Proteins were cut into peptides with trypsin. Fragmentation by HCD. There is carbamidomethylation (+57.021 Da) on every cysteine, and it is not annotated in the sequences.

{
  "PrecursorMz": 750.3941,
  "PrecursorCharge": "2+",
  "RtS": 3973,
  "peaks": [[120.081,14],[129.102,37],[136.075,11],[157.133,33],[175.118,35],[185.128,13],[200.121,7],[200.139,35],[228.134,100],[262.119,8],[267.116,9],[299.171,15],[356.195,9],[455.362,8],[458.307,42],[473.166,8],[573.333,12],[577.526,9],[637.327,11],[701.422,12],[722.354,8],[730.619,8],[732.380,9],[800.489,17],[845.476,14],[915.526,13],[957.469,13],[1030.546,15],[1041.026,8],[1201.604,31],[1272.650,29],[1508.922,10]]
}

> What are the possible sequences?
(carb)-AIAGNDDVKDAIVR
How sure: very strong
Alternative assignments: nothing close

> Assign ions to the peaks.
{"b2": 228.134, "y4": 458.307, "y1": 175.118, "a2": 200.139, "int(IA-CO)": 157.133, "y11": 1201.604, "y12": 1272.650, "y7": 800.489, "y9": 1030.546, "b3": 299.171, "y8": 915.526, "int(IA)": 185.128, "y6": 701.422, "y5": 573.333, "b4": 356.195}

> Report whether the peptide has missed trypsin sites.
1 missed, following K9.

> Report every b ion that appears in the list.
b2, b3 and b4.

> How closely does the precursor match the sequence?
Calc. m/z 750.3943, error -0.2 ppm.